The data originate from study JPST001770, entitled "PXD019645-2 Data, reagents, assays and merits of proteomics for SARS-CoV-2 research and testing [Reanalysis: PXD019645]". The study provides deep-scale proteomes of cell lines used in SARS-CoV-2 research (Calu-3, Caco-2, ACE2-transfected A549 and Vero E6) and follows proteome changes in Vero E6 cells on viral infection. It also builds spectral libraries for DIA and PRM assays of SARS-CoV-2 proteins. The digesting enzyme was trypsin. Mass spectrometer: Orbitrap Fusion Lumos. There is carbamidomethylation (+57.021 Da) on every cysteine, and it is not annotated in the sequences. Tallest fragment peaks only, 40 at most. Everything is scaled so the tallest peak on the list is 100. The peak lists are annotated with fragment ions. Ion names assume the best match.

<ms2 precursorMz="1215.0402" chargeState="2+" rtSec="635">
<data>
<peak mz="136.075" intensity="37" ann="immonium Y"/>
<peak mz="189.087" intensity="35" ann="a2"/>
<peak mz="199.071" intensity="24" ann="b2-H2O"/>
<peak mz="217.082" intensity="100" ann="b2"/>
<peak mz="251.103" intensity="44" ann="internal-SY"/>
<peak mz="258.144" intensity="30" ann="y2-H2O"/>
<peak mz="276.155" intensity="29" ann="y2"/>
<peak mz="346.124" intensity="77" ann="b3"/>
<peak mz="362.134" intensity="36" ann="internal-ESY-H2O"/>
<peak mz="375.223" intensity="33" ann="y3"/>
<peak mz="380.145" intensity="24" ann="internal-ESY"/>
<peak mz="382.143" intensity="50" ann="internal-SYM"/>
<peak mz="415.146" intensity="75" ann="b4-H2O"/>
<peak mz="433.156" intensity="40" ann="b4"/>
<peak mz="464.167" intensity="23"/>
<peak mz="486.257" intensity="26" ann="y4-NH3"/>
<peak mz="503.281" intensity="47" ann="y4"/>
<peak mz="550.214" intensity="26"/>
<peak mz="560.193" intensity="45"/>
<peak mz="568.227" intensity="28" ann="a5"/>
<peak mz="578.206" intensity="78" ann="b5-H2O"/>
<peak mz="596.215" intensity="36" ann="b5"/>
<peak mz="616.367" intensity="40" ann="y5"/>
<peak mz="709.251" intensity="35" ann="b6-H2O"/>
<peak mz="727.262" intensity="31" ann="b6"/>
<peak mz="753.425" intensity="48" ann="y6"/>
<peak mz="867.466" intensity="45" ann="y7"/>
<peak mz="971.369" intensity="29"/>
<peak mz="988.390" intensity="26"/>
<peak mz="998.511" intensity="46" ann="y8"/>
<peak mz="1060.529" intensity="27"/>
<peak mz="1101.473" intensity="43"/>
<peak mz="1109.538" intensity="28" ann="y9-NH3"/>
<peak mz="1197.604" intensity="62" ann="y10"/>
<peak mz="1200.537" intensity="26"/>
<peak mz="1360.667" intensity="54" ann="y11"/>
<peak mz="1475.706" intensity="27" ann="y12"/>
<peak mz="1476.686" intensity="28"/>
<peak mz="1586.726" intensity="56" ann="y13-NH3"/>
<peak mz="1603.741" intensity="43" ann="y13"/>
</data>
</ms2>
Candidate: SEESYMVQDYAQMNHIQVEK 99%
Mods: none | Elemental formula: C103H157N27O37S2 | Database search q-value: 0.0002 | Measured neutral mass: 2428.066 Da | Order not shown by the fragments: S1-E2, A11-Q12, E19-K20